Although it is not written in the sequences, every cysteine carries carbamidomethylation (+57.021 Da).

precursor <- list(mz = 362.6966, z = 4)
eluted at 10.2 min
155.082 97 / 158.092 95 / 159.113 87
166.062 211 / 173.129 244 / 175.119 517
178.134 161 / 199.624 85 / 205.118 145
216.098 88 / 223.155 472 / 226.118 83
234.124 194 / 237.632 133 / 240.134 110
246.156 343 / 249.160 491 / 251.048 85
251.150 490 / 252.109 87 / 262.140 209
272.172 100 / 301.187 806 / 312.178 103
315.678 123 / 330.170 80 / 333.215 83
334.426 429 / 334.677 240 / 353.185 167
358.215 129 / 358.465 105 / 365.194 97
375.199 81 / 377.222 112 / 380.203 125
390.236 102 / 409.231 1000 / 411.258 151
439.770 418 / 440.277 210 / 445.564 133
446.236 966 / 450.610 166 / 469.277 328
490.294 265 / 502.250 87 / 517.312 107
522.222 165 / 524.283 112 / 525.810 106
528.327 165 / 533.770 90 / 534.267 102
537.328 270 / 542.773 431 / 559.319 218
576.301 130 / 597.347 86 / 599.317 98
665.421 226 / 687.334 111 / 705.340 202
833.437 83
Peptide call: LHIGGHKEGEKDK
Probability correct: 99%
Molecular formula: C62H102N20O20; Backbone bonds with an ion: 8 of 12; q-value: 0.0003; Precursor neutral mass: 1446.757 Da; Order taken from the database: G4-H6, G9-E10, D12-K13
Labelled peaks: 262.140 = y2+, 390.236 = y3+, 576.301 = y5+, 705.340 = y6+, 833.437 = y7+, 542.773 = y10++, 599.317 = y11++, 445.564 = y12+++, 334.426 = y12++++, 251.150 = b2+, 502.250 = y4-NH3+, 687.334 = y6-H2O+, 533.770 = y10-H2O++, 223.155 = a2+, 334.677 = y12++++ iso1, 534.267 = y10-H2O++ iso1

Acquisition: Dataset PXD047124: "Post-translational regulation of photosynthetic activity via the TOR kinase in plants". The sample analysed here came from Nicotiana benthamiana. Conditions of this sample: material: leaf; treatment: vehicle (DMSO). Digestion enzyme: trypsin. The instrument in this experiment was Q Exactive; ions were fragmented by HCD.